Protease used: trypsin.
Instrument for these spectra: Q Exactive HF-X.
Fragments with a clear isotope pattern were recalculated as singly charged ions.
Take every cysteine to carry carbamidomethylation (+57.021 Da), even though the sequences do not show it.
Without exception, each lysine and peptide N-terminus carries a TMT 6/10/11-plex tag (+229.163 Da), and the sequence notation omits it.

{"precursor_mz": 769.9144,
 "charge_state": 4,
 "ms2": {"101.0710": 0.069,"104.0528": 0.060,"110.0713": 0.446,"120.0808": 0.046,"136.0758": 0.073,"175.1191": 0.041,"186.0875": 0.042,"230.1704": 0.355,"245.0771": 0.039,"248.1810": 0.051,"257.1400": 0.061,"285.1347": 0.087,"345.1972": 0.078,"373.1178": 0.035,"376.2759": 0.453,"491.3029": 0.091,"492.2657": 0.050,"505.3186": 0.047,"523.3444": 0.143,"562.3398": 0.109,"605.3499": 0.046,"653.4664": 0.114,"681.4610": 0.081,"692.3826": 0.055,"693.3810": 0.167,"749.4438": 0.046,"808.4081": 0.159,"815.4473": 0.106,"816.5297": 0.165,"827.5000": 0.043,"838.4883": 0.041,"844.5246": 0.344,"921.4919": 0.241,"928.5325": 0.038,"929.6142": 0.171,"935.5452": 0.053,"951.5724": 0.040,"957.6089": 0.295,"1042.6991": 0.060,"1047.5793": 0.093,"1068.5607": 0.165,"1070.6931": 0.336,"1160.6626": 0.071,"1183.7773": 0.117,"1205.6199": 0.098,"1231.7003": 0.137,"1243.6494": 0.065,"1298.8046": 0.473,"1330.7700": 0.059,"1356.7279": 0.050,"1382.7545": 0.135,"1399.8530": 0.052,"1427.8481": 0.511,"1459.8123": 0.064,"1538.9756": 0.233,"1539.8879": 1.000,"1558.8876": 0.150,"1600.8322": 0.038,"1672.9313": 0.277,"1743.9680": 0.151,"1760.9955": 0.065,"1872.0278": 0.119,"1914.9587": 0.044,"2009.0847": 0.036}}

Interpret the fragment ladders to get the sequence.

The precursor is at m/z 769.9144, its charge is 4+, and its neutral mass is 3075.628 Da.

Start at 19.018 (water plus a proton) and follow the y series from the C-terminus:
y1 376.2759: +357.2581 = K(+229.16)
y2 491.3029: +115.0270 = D
y3 562.3398: +71.0369 = A
y4 693.3810: +131.0412 = M
y5 808.4081: +115.0271 = D
y6 921.4919: +113.0838 = L/I
y7 1068.5607: +147.0688 = F
y8 1205.6199: +137.0592 = H
Step from the last y ion to MH+: 1871.02 = a stretch of undetermined residues

b ions in order from the N-terminus, measured from a proton (1.007):
b ion 681.4610: +680.4537 = a stretch of undetermined residues
b ion 844.5246: +163.0636 = Y
b ion 957.6089: +113.0843 = L/I
b ion 1070.6931: +113.0842 = L/I
b ion 1183.7773: +113.0842 = L/I
b ion 1298.8046: +115.0273 = D
b ion 1427.8481: +129.0435 = E
b ion 1558.8876: +131.0395 = M
b ion 1672.9313: +114.0437 = N
b ion 1743.9680: +71.0367 = A
b ion 1872.0278: +128.0598 = Q
b ion 2009.0847: +137.0569 = H

Result: {680.4537}YLLLDEMNAQHFLDMADK, incomplete where a mass is shown. Mass does not tell L from I, so L stands for either.

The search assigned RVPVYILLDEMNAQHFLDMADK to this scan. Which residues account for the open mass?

680.4537: (tmt)-RVPV, 680.454 by calculation
Peptide mass: 3075.629 Da (calculated).

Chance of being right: 0.99
Fragment ions:
* 101.0710 = imm Q
* 104.0528 = imm M
* 110.0713 = imm H
* 120.0808 = imm F
* 136.0758 = imm Y
* 186.0875 = int(NA)
* 230.1704 = whole tag
* 245.0771 = int(DE)
* 257.1400 = int(HF-CO)
* 285.1347 = int(HF)
* 376.2759 = y1
* 491.3029 = y2
* 562.3398 = y3
* 653.4664 = a4
* 681.4610 = b4
* 693.3810 = y4
* 808.4081 = y5
* 816.5297 = a5
* 827.5000 = b5-NH3
* 844.5246 = b5
* 921.4919 = y6
* 929.6142 = a6
* 957.6089 = b6
* 1042.6991 = a7
* 1068.5607 = y7
* 1070.6931 = b7
* 1183.7773 = b8
* 1205.6199 = y8
* 1298.8046 = b9
* 1399.8530 = a10
* 1427.8481 = b10
* 1558.8876 = b11
* 1672.9313 = b12
* 1743.9680 = b13
* 1872.0278 = b14
* 2009.0847 = b15